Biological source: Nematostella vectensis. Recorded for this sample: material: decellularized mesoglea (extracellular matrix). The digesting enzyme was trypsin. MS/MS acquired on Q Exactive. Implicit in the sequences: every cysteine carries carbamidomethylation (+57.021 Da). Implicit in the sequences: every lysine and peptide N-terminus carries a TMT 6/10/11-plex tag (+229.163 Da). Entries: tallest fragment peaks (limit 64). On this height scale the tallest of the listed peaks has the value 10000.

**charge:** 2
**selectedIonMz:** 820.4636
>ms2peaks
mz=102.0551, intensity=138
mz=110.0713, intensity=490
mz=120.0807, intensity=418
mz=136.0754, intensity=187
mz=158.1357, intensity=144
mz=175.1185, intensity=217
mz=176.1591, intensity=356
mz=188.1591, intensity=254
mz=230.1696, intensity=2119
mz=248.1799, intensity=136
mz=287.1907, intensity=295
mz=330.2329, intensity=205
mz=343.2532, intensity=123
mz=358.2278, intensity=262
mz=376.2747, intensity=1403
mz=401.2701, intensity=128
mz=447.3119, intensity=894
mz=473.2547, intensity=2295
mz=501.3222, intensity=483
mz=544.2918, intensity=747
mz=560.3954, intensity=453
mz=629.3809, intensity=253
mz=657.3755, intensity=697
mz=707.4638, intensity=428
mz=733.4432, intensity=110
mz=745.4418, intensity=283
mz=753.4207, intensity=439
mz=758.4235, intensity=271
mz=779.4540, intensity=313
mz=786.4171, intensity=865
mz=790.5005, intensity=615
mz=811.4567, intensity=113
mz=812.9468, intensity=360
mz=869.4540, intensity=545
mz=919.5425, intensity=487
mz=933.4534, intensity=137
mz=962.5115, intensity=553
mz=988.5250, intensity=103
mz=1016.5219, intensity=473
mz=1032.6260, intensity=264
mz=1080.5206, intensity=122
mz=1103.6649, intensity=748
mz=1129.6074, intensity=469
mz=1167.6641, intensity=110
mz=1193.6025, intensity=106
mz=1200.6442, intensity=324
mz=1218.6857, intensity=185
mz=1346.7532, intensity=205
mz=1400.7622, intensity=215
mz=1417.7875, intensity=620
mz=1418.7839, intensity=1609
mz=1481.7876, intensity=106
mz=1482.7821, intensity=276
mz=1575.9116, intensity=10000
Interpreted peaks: 376.2747 [y1], 447.3119 [y2], 560.3954 [y3], 707.4638 [y4], 1167.6641 [y8], 287.1907 [b1], 358.2278 [b2], 473.2547 [b3], 544.2918 [b4], 657.3755 [b5], 786.4171 [b6], 933.4534 [b7], 1080.5206 [b8], 1193.6025 [b9], 790.5005 [y5-64], 919.5425 [y6-64], 1032.6260 [y7-64], 1103.6649 [y8-64], 1218.6857 [y9-64], 869.4540 [b7-64], 1016.5219 [b8-64], 1129.6074 [b9-64], 1200.6442 [b10-64], 330.2329 [a2], 629.3809 [a5], 758.4235 [a6], 811.4567 [precursor-18^2], 102.0551 [imm E], 120.0807 [imm F], 230.1696 [intact tag]
Match: GADALEM(ox)FLAK - 0.99
Elemental formula: C68[13C]8H124N14[15N]2O21S
Calculated monoisotopic mass: 1638.9057 Da
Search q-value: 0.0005
Neutral mass: 1638.913 Da
Order not fixed by the main ion series: none